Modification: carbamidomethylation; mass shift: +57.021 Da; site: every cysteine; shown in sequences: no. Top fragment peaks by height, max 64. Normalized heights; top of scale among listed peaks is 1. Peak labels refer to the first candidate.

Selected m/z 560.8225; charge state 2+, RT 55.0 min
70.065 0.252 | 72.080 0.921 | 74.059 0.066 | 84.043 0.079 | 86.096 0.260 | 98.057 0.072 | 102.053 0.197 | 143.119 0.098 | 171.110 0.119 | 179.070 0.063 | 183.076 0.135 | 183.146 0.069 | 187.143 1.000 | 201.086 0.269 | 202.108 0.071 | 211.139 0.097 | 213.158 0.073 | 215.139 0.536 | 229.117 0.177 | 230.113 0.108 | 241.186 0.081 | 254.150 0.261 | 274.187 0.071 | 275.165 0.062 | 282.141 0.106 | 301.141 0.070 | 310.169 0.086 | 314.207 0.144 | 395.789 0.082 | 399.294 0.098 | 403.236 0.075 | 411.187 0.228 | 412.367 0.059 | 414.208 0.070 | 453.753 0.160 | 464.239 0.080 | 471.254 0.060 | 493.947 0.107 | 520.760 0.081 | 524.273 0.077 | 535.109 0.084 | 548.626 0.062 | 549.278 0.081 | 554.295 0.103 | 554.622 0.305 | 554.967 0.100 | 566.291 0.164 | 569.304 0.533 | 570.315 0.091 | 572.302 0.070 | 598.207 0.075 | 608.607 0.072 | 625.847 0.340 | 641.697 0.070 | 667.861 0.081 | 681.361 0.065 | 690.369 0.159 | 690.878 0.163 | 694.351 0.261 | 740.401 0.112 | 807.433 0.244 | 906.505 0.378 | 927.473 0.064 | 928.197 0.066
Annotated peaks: a2+ = 187.14; immonium V = 72.08; b2+ = 215.14; y7+ = 906.51; y5+ = 694.35; immonium L/I = 86.10; y6+ = 807.43; internal-EV = 229.12; y4+ = 566.29; y7++ = 453.75; b3+ = 314.21; immonium E-H2O = 84.04; y3+ = 403.24; internal-IV = 213.16; y2+ = 274.19; a1+ = 74.06
Proposed peptide: TIVLQYEVR (99%)
Error: +1.5 ppm; Share of listed intensity explained: 44%; Cleavages seen: 6 of 8; Source protein: Calnexin homolog (L484_004691, W9S9M2); Position in protein: 96-104; Measured neutral mass: 1119.630 Da; Order taken from the database: T1-I2, V8-R9

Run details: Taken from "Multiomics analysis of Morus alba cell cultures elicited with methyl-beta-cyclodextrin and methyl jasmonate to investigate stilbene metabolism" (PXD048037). The sample is from Morus alba. Conditions of this sample: material: suspension culture cells; extract: total protein, phenol extraction, tryptic digest. Digestion was done with trypsin. Spectra were recorded on 6550 iFunnel Q-TOF LC/MS using CID fragmentation.